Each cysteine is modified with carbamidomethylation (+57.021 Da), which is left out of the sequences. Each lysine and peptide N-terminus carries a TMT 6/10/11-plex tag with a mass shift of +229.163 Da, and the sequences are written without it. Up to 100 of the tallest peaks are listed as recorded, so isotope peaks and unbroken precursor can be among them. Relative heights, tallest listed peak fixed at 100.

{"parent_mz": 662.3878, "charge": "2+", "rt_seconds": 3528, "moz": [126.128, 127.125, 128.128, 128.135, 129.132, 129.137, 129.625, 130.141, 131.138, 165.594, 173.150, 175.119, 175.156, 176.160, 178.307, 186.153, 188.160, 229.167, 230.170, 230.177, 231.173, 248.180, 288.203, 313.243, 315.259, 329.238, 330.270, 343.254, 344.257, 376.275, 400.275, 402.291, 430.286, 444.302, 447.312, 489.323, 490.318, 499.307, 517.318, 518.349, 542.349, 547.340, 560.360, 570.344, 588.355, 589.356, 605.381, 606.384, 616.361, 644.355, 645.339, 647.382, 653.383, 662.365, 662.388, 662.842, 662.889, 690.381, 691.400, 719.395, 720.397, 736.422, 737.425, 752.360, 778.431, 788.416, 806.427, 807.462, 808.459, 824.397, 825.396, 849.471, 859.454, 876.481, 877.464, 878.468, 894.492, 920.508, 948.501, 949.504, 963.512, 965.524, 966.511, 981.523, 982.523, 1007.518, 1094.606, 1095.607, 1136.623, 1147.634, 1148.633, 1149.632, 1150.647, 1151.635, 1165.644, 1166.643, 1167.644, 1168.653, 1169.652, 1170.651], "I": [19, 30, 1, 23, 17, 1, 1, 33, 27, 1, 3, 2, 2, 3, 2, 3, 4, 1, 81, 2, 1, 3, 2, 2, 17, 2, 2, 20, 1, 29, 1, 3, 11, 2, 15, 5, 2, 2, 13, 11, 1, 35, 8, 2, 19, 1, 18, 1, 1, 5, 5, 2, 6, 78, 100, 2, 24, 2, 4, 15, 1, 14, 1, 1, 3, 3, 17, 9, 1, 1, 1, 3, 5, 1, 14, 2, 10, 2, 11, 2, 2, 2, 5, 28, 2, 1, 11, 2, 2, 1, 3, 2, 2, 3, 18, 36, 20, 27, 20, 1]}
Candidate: LSSAMSAAK
Match probability: 99%
Other contenders: -
Modified residues: only the fixed ones; Precursor mass error: -1.8 ppm; Backbone bonds with an ion: 8 of 8; Protein: Malate dehydrogenase, cytoplasmic (Mdh1, P14152); Residues: 240-248; Species: Mus musculus; Residues whose order the peaks leave open: none
Fragment matches:
mz,ion
662.388,parent²⁺
230.170,cleaved tag
130.141,reporter
127.125,reporter
376.275,y1
981.523,y8
131.138,reporter
662.889,parent²⁺+i
128.135,reporter
343.254,b1
126.128,reporter
588.355,b4
605.381,y4
129.132,reporter
315.259,a1
806.427,b6
447.312,y2
719.395,b5
877.464,b7
736.422,y5
517.318,b3
518.349,y3
948.501,b8
430.286,b2
894.492,y7
807.462,y6
560.360,a4
653.383,parent-H2O²⁺
859.454,b7-H2O
489.323,a3
691.400,a5
778.431,a6
402.291,a2
849.471,a7
788.416,b6-H2O
570.344,b4-H2O
982.523,y8+i
499.307,b3-H2O
963.512,y8-H2O
949.504,b8+i
878.468,b7+i
920.508,a8
589.356,b4+i
876.481,y7-H2O
344.257,b1+i
606.384,y4+i
128.128,reporter
720.397,b5+i
129.137,reporter
808.459,y6+i
737.425,y5+i
231.173,cleaved tag+i

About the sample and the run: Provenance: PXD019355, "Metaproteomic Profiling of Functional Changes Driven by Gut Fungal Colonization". Species of origin: Mus musculus. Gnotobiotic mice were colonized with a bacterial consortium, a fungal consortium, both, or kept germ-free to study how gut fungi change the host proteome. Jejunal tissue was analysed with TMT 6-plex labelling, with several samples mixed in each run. Conditions of this sample: material: jejunal tissue. Proteolysis was carried out with trypsin. Fragmentation by HCD; spectra measured on Orbitrap Fusion Lumos.